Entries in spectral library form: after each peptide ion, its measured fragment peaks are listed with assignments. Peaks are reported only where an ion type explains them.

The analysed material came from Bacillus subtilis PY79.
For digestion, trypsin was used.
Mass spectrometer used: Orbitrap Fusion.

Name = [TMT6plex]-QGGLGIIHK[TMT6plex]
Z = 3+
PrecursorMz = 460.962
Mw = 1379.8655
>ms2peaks
868.548 ... 5% <b7>
796.527 ... 2% <y5>
755.464 ... 27% <b6>
727.469 ... 23% <a6>
642.379 ... 100% <b5>
626.421 ... 10% <y3>
614.384 ... 4% <a5>
585.358 ... 27% <b4>
557.363 ... 12% <a4>
513.336 ... 86% <y2>
495.326 ... 5% <y2-18>
472.273 ... 28% <b3>
444.278 ... 2% <a3>
415.252 ... 8% <b2>
376.277 ... 54% <y1>
358.230 ... 7% <b1>
313.714 ... 2% <y3^2+>
251.151 ... 3% <IH internal>
230.171 ... 39% <whole tag>
223.156 ... 2% <IH-28 internal>
110.072 ... 29% <immonium H>
Match probability: 99%

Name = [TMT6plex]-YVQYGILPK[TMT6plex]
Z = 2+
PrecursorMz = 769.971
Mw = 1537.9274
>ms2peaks
1066.617 ... 22% <b7>
1047.643 ... 5% <y7>
953.533 ... 43% <b6>
925.538 ... 15% <a6>
919.584 ... 7% <y6>
840.448 ... 50% <b5>
783.425 ... 10% <b4>
756.521 ... 8% <y5>
755.429 ... 6% <a4>
620.363 ... 37% <b3>
592.367 ... 7% <a3>
586.414 ... 17% <y3>
492.304 ... 28% <b2>
473.330 ... 100% <y2>
464.308 ... 11% <a2>
393.235 ... 39% <b1>
376.277 ... 38% <y1>
365.239 ... 17% <a1>
334.176 ... 4% <YGI internal>
230.171 ... 96% <whole tag>
136.076 ... 5% <immonium Y>
Match probability: 99%